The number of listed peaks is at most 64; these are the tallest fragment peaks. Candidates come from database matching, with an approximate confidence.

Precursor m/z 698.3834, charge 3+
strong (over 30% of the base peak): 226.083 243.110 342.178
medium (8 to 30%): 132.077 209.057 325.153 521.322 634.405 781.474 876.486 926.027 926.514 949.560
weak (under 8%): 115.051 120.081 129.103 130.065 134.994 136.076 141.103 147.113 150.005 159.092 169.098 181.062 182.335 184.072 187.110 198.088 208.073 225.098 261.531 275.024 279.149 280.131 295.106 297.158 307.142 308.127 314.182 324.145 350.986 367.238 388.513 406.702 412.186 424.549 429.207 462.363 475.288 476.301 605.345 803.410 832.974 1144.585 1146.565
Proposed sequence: NQVSYVRPAEPAFLARFK
Probability: 90%
Formula: C97H149N27O25
Calculated mass: 2092.1218 Da
Share of listed intensity explained: 73%
From protein: Uncharacterized protein KIAA1143 (KIAA1143, Q96AT1)
Organism: Homo sapiens
Residues the ladder does not order: N1-Q2, Y5-E10, P11-A12, A15-F17
Fragment ions:
120.08  immonium F
129.10  y1-H2O
136.08  immonium Y
141.10  int(PA-CO)
147.11  y1
169.10  int(PA)
187.11  int(VS)
225.10  b2-H2O
226.08  b2-NH3
243.11  b2
314.18  a3
325.15  b3-NH3
342.18  b3
412.19  b4-NH3
429.21  b4
475.29  y8^2
521.32  y4
634.41  y5
781.47  y6
832.97  y14^2
876.49  y15^2
926.03  y16^2
949.56  y8
1144.59  b10

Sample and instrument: The material is from Homo sapiens. The peptides come from proteins digested with trypsin. Dissociation method: HCD.